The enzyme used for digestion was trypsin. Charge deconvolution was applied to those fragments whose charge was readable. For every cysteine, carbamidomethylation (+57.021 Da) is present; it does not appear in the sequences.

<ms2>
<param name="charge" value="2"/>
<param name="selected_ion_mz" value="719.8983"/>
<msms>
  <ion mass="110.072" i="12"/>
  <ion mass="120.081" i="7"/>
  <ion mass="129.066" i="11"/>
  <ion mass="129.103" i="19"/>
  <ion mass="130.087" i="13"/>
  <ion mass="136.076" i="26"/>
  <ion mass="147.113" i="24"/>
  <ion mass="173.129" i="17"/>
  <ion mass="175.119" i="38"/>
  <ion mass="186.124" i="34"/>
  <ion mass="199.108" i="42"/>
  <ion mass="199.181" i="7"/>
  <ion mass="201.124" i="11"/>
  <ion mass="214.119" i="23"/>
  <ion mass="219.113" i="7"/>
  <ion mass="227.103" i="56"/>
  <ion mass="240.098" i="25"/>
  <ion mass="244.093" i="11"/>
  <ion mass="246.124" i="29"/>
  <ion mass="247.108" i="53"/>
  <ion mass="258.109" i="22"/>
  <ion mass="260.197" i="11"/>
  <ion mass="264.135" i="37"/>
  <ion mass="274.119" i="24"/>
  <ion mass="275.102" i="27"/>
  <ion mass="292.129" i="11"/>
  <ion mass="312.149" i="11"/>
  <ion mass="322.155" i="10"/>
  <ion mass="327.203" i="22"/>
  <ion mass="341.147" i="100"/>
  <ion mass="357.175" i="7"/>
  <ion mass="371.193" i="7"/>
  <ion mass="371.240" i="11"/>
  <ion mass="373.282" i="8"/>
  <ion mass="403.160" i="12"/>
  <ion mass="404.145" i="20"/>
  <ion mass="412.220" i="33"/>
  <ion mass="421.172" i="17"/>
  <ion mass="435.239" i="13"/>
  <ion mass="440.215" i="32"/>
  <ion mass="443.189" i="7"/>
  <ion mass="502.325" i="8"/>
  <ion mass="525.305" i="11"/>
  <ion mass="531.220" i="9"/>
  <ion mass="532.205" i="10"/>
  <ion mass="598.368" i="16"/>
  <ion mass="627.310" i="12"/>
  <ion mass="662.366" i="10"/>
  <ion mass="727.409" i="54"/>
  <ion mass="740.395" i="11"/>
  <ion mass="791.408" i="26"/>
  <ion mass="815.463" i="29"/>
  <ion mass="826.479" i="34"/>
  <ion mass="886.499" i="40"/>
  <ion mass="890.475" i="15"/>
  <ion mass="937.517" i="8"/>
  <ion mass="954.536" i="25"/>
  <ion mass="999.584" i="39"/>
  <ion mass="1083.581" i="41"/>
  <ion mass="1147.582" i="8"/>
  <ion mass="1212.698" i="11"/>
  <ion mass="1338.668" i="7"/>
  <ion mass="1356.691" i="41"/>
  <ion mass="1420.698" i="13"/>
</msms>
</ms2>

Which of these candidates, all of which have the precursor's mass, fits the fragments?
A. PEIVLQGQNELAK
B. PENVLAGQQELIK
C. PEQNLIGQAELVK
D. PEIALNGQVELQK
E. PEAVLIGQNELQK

(B)

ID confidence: firm, 99%
Peak identities: 129.10 [y1-H2O]; 130.09 [y1-NH3]; 147.11 [y1]; 199.11 [a2]; 227.10 [b2]; 260.20 [y2]; 327.20 [int NVL]; 341.15 [b3]; 371.19 [int QEL]; 373.28 [y3]; 412.22 [a4]; 435.24 [y8-NH3++]; 440.22 [b4]; 443.19 [int GQQE]; 502.33 [y4]; 662.37 [y12-H2O++]; 791.41 [b8-H2O]; 815.46 [y7]; 886.50 [y8]; 999.58 [y9]; 1212.70 [y11]